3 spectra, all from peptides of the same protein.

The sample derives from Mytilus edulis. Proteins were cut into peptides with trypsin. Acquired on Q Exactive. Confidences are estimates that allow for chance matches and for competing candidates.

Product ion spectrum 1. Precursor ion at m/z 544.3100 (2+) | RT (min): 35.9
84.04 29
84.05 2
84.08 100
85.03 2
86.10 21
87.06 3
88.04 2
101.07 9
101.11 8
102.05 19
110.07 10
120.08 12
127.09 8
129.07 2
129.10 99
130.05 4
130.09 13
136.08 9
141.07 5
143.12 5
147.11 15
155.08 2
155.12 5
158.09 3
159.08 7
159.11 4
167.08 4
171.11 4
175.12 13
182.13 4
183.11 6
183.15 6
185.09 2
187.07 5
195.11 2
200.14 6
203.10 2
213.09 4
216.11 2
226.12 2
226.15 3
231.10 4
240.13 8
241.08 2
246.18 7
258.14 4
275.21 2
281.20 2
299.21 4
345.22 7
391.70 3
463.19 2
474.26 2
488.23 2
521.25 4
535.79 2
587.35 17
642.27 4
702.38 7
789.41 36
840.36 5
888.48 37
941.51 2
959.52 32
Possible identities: {"KAVSDLEAVR": 0.99}
Marked peaks:
84.04 29 Imm-E-H2O
84.05 2 unassigned
84.08 100 Imm-K-NH3
85.03 2 unassigned
86.10 21 Imm-L/I
87.06 3 unassigned
88.04 2 Imm-D
101.07 9 unassigned
101.11 8 a(1)
102.05 19 Imm-E
110.07 10 unassigned
120.08 12 unassigned
127.09 8 unassigned
129.07 2 unassigned
129.10 99 unassigned
130.05 4 unassigned
130.09 13 unassigned
136.08 9 unassigned
141.07 5 unassigned
143.12 5 unassigned
147.11 15 unassigned
155.08 2 unassigned
155.12 5 unassigned
158.09 3 y(1)-NH3
159.08 7 unassigned
159.11 4 unassigned
167.08 4 unassigned
171.11 4 unassigned
175.12 13 y(1)
182.13 4 b(2)-H2O
183.11 6 b(2)-NH3
183.15 6 unassigned
185.09 2 unassigned
187.07 5 unassigned
195.11 2 unassigned
200.14 6 b(2)
203.10 2 unassigned
213.09 4 unassigned
216.11 2 unassigned
226.12 2 unassigned
226.15 3 unassigned
231.10 4 unassigned
240.13 8 internal-AVS-H2O
241.08 2 unassigned
246.18 7 unassigned
258.14 4 internal-AVS
275.21 2 unassigned
281.20 2 b(3)-H2O
299.21 4 b(3)
345.22 7 y(3)
391.70 3 unassigned
463.19 2 unassigned
474.26 2 y(4)
488.23 2 unassigned
521.25 4 unassigned
535.79 2 unassigned
587.35 17 y(5)
642.27 4 unassigned
702.38 7 y(6)
789.41 36 y(7)
840.36 5 unassigned
888.48 37 y(8)
941.51 2 y(9)-H2O
959.52 32 y(9)

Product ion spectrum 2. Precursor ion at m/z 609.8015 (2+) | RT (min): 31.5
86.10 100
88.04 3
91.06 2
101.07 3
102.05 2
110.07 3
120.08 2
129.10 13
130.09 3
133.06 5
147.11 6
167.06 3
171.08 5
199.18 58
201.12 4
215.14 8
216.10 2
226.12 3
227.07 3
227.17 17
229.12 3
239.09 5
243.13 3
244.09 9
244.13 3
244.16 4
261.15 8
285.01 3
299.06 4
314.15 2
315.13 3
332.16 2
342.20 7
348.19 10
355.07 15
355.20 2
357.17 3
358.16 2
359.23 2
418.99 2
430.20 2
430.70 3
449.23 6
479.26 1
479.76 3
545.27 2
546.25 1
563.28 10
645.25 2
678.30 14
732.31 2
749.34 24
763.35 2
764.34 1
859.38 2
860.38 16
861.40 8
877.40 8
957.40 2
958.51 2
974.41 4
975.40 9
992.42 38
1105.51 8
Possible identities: {"LLDQADNTSNK": 0.99}
Marked peaks:
86.10 100 Imm-L/I
88.04 3 Imm-D
91.06 2 unassigned
101.07 3 Imm-Q
102.05 2 unassigned
110.07 3 unassigned
120.08 2 unassigned
129.10 13 y(1)-H2O
130.09 3 y(1)-NH3
133.06 5 unassigned
147.11 6 y(1)
167.06 3 unassigned
171.08 5 unassigned
199.18 58 a(2)
201.12 4 internal-LD-CO
215.14 8 unassigned
216.10 2 internal-NT
226.12 3 unassigned
227.07 3 unassigned
227.17 17 b(2)
229.12 3 internal-LD
239.09 5 unassigned
243.13 3 unassigned
244.09 9 internal-DQ
244.13 3 y(2)-NH3
244.16 4 unassigned
261.15 8 y(2)
285.01 3 unassigned
299.06 4 unassigned
314.15 2 unassigned
315.13 3 internal-DQA
332.16 2 unassigned
342.20 7 b(3)
348.19 10 y(3)
355.07 15 unassigned
355.20 2 unassigned
357.17 3 internal-LDQ
358.16 2 unassigned
359.23 2 unassigned
418.99 2 unassigned
430.20 2 y(8)-H2O²⁺
430.70 3 y(8)-H2O²⁺ isotope
449.23 6 y(4)
479.26 1 unassigned
479.76 3 unassigned
545.27 2 y(5)-H2O
546.25 1 y(5)-NH3
563.28 10 y(5)
645.25 2 unassigned
678.30 14 y(6)
732.31 2 unassigned
749.34 24 y(7)
763.35 2 unassigned
764.34 1 unassigned
859.38 2 y(8)-H2O
860.38 16 unassigned
861.40 8 unassigned
877.40 8 y(8)
957.40 2 unassigned
958.51 2 unassigned
974.41 4 y(9)-H2O
975.40 9 y(9)-NH3
992.42 38 y(9)
1105.51 8 y(10)

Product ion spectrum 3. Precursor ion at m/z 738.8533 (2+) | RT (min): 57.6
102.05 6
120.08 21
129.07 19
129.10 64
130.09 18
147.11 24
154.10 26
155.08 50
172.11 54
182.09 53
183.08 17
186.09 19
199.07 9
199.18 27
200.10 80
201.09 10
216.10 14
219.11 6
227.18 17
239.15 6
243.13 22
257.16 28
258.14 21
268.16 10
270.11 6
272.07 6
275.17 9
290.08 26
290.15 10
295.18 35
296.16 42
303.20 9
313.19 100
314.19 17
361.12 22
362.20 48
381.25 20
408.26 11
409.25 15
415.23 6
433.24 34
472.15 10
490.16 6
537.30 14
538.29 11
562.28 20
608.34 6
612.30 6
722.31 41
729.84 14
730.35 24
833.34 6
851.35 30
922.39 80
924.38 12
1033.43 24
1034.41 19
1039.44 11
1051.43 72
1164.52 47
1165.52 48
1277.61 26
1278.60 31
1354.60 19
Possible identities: {"QALLEAEC[+57.0215]EASQK": 0.99}
Marked peaks:
102.05 6 Imm-E
120.08 21 unassigned
129.07 19 unassigned
129.10 64 y(1)-H2O
130.09 18 y(1)-NH3
147.11 24 y(1)
154.10 26 unassigned
155.08 50 unassigned
172.11 54 a(2)
182.09 53 b(2)-H2O
183.08 17 b(2)-NH3
186.09 19 unassigned
199.07 9 unassigned
199.18 27 internal-LL-CO
200.10 80 b(2)
201.09 10 internal-EA
216.10 14 internal-SQ
219.11 6 unassigned
227.18 17 internal-LL
239.15 6 unassigned
243.13 22 internal-LE
257.16 28 y(2)-H2O
258.14 21 y(2)-NH3
268.16 10 unassigned
270.11 6 unassigned
272.07 6 internal-EC[+57.0215]-H2O
275.17 9 y(2)
290.08 26 internal-EC[+57.0215]
290.15 10 unassigned
295.18 35 b(3)-H2O
296.16 42 b(3)-NH3
303.20 9 unassigned
313.19 100 b(3)
314.19 17 unassigned
361.12 22 internal-AEC[+57.0215]
362.20 48 y(3)
381.25 20 unassigned
408.26 11 b(4)-H2O
409.25 15 b(4)-NH3
415.23 6 y(4)-H2O
433.24 34 y(4)
472.15 10 unassigned
490.16 6 internal-EAEC[+57.0215]
537.30 14 b(5)-H2O
538.29 11 unassigned
562.28 20 y(5)
608.34 6 b(6)-H2O
612.30 6 unassigned
722.31 41 y(6)
729.84 14 p-H2O²⁺
730.35 24 p-H2O²⁺ isotope
833.34 6 y(7)-H2O
851.35 30 y(7)
922.39 80 y(8)
924.38 12 unassigned
1033.43 24 y(9)-H2O
1034.41 19 y(9)-NH3
1039.44 11 unassigned
1051.43 72 y(9)
1164.52 47 y(10)
1165.52 48 y(10) isotope
1277.61 26 y(11)
1278.60 31 y(11) isotope
1354.60 19 unassigned

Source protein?
Endoplasmic reticulum transmembrane protein (MEDL_29477, A0A8S3S1G2).

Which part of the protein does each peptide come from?
QALLEAECEASQK (107-119), LLDQADNTSNK (131-141), KAVSDLEAVR (174-183).

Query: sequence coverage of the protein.
They cover 16% of the protein, 34 of its 215 residues.